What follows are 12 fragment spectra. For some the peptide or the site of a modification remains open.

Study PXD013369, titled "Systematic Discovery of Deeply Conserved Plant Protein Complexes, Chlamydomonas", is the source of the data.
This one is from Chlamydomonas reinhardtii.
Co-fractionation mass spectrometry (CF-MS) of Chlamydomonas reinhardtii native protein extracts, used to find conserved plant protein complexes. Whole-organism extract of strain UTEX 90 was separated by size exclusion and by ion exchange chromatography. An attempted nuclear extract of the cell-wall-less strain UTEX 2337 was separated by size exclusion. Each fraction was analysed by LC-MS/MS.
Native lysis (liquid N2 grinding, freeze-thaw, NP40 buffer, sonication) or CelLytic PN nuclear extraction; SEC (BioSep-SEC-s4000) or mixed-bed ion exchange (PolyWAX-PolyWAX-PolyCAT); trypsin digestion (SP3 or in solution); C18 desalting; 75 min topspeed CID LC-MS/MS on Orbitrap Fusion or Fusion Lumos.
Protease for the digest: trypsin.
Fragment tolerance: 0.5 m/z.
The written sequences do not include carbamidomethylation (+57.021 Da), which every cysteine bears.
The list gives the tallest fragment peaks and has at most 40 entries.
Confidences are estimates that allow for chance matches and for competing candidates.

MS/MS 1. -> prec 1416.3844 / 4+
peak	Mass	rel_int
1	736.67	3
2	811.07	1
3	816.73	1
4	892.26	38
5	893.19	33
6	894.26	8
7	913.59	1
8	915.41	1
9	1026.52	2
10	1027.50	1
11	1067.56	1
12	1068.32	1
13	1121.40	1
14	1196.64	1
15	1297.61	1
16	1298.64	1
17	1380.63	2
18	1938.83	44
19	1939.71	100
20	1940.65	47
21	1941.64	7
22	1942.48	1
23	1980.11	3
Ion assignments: none
Suggested sequence: no peptide assigned
Neutral mass: 5661.508 Da

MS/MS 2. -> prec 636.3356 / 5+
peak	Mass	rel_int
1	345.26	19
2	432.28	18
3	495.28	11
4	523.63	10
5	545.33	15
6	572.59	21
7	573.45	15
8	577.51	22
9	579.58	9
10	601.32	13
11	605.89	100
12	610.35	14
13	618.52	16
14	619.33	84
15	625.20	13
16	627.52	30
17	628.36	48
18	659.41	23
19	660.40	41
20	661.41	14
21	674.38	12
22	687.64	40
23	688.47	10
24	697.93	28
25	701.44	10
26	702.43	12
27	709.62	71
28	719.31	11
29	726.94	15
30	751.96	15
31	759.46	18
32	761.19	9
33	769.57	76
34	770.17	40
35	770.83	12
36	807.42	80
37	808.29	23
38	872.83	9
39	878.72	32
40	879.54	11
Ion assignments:
mz,ion
345.26,y3
432.28,y4
545.33,y5
660.40,y6
661.41,y6 13C
759.46,y7
769.57,b20^3+
807.42,b21^3+
878.72,b23^3+
Suggested sequence: RANFSHRPERPLTAQEEASQLVDLSGIR (highly likely, 90%)
Modifications: none; Neutral mass: 3176.642 Da

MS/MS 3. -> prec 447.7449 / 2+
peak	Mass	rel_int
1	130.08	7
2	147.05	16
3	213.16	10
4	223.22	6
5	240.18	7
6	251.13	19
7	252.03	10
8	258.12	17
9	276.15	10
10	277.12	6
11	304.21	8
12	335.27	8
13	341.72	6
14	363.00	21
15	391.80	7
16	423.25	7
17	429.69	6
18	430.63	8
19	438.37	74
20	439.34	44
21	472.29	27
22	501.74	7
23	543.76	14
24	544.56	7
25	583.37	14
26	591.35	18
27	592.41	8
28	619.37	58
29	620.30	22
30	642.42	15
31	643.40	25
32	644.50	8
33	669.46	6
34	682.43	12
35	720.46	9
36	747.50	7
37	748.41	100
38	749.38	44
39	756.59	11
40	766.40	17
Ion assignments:
mz,ion
130.08,y1-17
147.05,y1
258.12,y2-18
276.15,y2
304.21,b2
423.25,y3
438.37,prec-18^2+
472.29,b4
591.35,y5
592.41,y5 13C
619.37,b5
620.30,b5 13C
720.46,y6-18 or a6
748.41,b6
749.38,b6 13C
Suggested sequence: RFPAFEK (more likely than not, 70%); else none of these (less likely, 30%)
Neutral mass: 893.475 Da

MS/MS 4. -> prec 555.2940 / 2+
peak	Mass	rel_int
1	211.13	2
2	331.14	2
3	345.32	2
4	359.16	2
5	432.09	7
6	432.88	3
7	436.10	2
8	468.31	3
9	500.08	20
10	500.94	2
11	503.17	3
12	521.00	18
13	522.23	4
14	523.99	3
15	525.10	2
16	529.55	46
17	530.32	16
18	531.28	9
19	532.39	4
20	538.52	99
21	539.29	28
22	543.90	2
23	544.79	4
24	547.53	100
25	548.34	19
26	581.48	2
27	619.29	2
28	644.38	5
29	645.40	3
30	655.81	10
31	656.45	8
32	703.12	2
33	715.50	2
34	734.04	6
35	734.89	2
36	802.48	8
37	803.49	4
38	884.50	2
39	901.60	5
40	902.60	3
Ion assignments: none
Suggested sequence: no reliable match
Neutral mass: 1108.573 Da

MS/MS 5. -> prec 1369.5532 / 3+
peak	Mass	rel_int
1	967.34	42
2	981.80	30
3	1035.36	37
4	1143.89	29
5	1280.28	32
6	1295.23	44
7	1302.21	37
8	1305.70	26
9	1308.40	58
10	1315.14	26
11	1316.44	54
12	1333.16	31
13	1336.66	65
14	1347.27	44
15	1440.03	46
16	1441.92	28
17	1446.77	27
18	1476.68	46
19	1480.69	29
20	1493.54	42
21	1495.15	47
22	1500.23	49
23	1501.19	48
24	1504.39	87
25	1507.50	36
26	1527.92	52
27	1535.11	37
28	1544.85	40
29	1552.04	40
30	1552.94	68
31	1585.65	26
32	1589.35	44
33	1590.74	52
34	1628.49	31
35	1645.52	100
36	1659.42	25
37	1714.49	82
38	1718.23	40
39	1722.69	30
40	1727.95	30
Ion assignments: none
Suggested sequence: none found
Neutral mass: 4105.638 Da

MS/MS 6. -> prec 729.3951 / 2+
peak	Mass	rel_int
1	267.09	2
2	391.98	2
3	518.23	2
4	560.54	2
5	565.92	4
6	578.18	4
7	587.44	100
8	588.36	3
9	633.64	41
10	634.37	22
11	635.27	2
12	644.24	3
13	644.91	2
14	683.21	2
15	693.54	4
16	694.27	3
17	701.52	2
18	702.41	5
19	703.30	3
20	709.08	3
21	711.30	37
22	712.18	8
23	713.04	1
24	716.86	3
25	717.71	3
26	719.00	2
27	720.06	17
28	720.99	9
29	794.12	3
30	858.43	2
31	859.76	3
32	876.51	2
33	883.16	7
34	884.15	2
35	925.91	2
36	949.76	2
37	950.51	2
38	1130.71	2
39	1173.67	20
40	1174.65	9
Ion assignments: none
Suggested sequence: none found
Neutral mass: 1456.776 Da

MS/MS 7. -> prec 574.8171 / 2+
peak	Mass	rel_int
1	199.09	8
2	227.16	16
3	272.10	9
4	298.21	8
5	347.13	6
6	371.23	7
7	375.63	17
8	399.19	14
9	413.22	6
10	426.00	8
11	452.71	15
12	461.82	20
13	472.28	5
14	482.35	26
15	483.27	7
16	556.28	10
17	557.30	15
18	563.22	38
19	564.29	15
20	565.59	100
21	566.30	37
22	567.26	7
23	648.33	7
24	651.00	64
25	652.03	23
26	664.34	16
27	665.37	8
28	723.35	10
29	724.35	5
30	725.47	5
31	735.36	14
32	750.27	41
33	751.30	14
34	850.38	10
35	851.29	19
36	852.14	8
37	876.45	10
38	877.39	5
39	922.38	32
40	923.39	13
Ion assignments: none
Suggested sequence: unknown
Neutral mass: 1147.620 Da

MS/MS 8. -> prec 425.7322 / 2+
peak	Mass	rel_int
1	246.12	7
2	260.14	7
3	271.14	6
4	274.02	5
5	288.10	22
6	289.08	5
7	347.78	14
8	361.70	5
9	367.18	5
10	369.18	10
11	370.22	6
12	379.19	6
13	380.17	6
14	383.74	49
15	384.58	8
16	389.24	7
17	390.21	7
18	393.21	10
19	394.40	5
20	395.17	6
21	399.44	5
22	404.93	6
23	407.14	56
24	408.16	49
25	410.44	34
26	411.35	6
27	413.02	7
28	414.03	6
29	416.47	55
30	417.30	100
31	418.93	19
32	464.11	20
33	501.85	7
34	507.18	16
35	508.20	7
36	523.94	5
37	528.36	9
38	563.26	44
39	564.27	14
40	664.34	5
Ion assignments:
mz,ion
246.12,y2
260.14,a2
288.10,b2
369.18,b3-18
393.21,y3
416.47,prec-18^2+
464.11,y4
563.26,y5
564.27,y5 13C
664.34,y6
Suggested sequence: WTVAFAR (highly likely, 90%)
Modifications: none; Neutral mass: 849.450 Da

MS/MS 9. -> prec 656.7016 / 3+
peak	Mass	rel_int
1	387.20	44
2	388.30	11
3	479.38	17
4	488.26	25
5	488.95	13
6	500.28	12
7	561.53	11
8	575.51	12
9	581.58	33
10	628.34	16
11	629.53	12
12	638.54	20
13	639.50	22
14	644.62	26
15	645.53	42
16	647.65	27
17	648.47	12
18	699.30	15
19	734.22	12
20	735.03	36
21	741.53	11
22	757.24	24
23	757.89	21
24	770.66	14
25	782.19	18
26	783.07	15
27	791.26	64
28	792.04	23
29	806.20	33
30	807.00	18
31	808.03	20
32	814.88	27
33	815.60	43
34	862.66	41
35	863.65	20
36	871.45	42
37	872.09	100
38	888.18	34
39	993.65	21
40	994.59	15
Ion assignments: none
Suggested sequence: no confident match
Neutral mass: 1967.083 Da

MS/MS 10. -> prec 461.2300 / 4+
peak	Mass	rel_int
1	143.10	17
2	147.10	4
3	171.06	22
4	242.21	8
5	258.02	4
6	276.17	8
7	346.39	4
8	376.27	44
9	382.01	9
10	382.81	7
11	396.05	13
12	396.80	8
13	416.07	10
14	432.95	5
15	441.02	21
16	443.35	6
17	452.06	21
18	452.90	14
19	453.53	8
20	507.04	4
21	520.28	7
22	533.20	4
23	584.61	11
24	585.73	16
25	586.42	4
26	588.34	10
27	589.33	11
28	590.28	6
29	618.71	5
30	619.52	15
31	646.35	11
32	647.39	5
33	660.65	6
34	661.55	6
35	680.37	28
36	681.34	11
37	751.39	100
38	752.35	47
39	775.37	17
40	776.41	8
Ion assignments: none
Suggested sequence: unassigned
Neutral mass: 1840.891 Da

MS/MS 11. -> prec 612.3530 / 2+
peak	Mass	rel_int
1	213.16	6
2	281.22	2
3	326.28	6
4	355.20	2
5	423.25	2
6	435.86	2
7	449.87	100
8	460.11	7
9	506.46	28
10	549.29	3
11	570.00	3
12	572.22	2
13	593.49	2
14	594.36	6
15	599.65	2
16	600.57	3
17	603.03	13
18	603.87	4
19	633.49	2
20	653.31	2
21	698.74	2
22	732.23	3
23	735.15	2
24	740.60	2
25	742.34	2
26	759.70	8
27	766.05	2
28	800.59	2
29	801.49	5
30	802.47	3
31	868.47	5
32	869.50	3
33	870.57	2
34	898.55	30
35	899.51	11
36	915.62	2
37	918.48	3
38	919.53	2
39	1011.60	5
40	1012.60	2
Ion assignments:
mz,ion
213.16,b2
326.28,b3
449.87,y8^2+
506.46,y9^2+
603.03,prec-18^2+
801.49,y7
802.47,y7 13C
898.55,y8
899.51,y8 13C
1011.60,y9
1012.60,y9 13C
Suggested sequence: VLLPPADEITR (more likely than not, 75%); else none of these (less likely, 25%)
Neutral mass: 1222.691 Da

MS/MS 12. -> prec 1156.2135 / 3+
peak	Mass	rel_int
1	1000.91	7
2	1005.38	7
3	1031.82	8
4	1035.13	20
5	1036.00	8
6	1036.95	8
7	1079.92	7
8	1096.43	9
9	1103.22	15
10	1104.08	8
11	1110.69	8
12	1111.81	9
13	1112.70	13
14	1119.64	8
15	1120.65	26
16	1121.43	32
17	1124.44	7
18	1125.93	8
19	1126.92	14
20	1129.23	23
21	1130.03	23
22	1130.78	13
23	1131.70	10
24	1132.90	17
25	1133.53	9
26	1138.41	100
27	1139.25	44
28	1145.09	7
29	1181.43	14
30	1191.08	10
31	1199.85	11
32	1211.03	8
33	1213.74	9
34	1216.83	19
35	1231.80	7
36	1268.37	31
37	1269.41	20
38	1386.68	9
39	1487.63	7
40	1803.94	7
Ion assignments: none
Suggested sequence: no confident match
Neutral mass: 3465.619 Da